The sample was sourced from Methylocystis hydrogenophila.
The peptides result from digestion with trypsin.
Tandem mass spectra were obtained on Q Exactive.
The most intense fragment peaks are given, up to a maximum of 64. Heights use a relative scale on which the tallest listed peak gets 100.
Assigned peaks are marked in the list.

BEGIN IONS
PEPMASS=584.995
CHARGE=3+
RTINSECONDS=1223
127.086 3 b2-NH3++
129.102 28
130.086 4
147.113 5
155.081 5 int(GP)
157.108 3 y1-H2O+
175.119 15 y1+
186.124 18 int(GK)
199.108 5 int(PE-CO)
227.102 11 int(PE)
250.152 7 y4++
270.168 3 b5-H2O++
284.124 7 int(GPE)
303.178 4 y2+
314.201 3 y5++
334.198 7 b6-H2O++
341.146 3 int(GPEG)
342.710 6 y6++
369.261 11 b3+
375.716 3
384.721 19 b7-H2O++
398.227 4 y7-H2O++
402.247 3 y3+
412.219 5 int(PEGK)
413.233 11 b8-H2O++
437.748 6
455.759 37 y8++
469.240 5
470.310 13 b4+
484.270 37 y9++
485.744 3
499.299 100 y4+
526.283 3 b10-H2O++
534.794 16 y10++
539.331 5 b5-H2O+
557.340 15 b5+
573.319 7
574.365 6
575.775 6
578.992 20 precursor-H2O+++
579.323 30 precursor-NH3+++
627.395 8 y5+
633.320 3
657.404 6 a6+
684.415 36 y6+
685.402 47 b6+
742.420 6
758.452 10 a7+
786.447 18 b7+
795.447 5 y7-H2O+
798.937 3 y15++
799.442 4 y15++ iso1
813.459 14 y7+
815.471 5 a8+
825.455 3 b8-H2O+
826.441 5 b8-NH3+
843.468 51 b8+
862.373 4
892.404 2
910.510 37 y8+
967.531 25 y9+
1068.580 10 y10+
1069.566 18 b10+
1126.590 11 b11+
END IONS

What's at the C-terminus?
It is arginine (R).

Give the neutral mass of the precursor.
The calculation (m/z − 1.00728) × 3 returns 1751.963 Da.

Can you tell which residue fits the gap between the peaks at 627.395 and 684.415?
Gap of 57.020 observed, consistent with residue mass 57.021 for glycine (G).

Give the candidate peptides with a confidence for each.
1) RLVTSQTGPEGKPVQR	0.99

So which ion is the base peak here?
What appears at m/z 499.299 is y4+, namely the last 4 residues (PVQR), charge 1+.

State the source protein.
Succinate--CoA ligase [ADP-forming] subunit beta (sucC_2, A0A9W6GXD5, Methylocystis echinoides), residues 80 to 95 (not unique: other genes encoding it, 1).